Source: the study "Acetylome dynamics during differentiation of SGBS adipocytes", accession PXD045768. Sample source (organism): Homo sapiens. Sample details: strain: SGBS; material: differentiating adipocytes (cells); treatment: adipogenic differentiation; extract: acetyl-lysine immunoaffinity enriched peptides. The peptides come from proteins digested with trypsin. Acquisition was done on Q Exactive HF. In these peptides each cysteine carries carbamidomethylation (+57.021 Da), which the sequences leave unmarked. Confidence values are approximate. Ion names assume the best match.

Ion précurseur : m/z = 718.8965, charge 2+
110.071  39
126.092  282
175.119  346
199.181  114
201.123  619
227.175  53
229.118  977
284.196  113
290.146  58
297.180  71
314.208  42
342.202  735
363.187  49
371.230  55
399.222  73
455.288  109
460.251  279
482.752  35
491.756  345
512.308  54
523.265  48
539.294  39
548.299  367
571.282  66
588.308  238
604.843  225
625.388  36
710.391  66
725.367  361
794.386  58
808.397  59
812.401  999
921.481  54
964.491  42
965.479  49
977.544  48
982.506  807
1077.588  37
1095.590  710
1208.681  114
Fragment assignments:
  175.119 y1+ +R
  290.146 y2+ +D
  460.251 y4+ +GL
  588.308 y5+ +Q
  725.367 y6+ +H
  363.187 y6++
  812.401 y7+ +S
  982.506 y8+ +K[Acetyl]
  491.756 y8++
  1095.590 y9+ +I
  548.299 y9++
  1208.681 y10+ +I
  604.843 y10++
  229.118 b2+ +DL
  342.202 b3+ +I
  455.288 b4+ +I
  625.388 b5+ +K[Acetyl]
  977.544 b8+ +SHQ
  571.282 y5-NH3+
  794.386 y7-H2O+
  964.491 y8-H2O+
  965.479 y8-NH3+
  482.752 y8-H2O++
  1077.588 y9-H2O+
  539.294 y9-H2O++
  201.123 a2+
  314.208 a3+
  710.391 prec-NH3++
  199.181 LI-CO internal
  227.175 LI internal
  284.196 IK[Acetyl] internal
  371.230 IK[Acetyl]S internal
  523.265 K[Acetyl]SHQ internal
  110.071 H immonium
  126.092 K(ac)-NH3 immonium
Best candidate: DLIIK[Acetyl]SHQGLDR
Match confidence: almost certain, 99%
Modified residues: acetylation on K5; Formula: C62H105N19O20; Share of listed intensity explained: 96%; Bonds covered: 9 of 11; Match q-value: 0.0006; From protein: Fatty acid synthase (FASN, P49327); Organism: Homo sapiens; Measured neutral mass: 1435.778 Da; Specificity: one end was not made by the enzyme; Order not fixed by the main ion series: D1-L2, G9-L10